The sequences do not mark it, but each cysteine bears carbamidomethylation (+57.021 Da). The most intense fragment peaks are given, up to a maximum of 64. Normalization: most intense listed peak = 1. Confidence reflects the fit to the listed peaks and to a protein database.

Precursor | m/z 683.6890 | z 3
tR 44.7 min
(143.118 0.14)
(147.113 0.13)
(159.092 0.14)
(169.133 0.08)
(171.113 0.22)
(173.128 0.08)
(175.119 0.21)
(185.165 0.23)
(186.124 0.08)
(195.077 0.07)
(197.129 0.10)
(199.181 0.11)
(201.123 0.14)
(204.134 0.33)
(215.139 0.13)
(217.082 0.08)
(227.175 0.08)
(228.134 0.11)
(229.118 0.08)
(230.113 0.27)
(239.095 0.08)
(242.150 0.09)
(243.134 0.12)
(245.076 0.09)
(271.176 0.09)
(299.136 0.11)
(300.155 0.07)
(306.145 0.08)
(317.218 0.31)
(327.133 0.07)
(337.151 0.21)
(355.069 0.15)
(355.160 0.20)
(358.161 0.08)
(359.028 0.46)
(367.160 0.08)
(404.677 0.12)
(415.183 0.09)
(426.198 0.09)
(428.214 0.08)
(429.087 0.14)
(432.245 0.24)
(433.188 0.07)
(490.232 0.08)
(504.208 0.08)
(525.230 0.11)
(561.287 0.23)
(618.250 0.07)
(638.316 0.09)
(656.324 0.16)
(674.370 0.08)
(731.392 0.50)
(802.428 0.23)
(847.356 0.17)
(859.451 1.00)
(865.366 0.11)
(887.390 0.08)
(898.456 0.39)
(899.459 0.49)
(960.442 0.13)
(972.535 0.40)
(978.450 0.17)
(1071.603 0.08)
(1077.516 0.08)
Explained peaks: nothing assigned
Peptide: no confident match

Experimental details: The protein sample was treated with trypsin for digestion. Peptides were fragmented with HCD and the spectra were recorded on Q Exactive.